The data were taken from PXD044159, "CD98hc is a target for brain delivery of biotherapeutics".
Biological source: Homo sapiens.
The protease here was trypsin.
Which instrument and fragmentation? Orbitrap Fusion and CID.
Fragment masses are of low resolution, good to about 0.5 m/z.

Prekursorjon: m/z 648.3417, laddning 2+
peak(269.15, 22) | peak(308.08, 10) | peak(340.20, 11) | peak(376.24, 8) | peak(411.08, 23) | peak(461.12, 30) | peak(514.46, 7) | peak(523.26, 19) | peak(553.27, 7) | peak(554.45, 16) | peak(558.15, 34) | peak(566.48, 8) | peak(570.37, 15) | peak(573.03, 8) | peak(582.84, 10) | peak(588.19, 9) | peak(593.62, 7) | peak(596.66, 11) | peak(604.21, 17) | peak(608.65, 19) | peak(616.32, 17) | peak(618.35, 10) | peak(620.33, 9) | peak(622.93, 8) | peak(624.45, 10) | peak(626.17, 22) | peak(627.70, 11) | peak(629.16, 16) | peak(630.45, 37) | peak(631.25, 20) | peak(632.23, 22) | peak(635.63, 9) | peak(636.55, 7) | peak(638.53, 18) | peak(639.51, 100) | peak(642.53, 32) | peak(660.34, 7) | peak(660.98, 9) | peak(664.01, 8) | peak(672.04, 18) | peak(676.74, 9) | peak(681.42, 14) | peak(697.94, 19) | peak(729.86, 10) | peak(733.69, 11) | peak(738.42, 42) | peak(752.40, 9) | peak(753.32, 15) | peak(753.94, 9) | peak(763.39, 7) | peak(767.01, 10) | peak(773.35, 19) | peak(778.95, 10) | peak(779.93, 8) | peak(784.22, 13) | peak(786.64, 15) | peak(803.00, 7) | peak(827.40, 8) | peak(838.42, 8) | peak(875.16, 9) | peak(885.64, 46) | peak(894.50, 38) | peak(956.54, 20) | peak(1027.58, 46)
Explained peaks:
  376.24 y1
  523.26 y2
  624.45 y3
  681.42 y4
  738.42 y5
  885.64 y6
  956.54 y7
  1027.58 y8
  514.46 y8++
  582.84 y9++
  269.15 b2
  340.20 b3
  411.08 b4
  558.15 b5
  773.35 b8
  639.51 parent-H2O++
Leading candidate: MHAAFGGTFK(+229.16) - almost certain, 99%
Mods: a TMT 6/10/11-plex tag on K10; Molecular formula: C57[13C]4H91N14[15N]O14S; Precursor error: -0.5 ppm; Protein match: Phospholipid transfer protein (PLTP, P55058); Neutral mass: 1294.669 Da; Order not shown by the fragments: none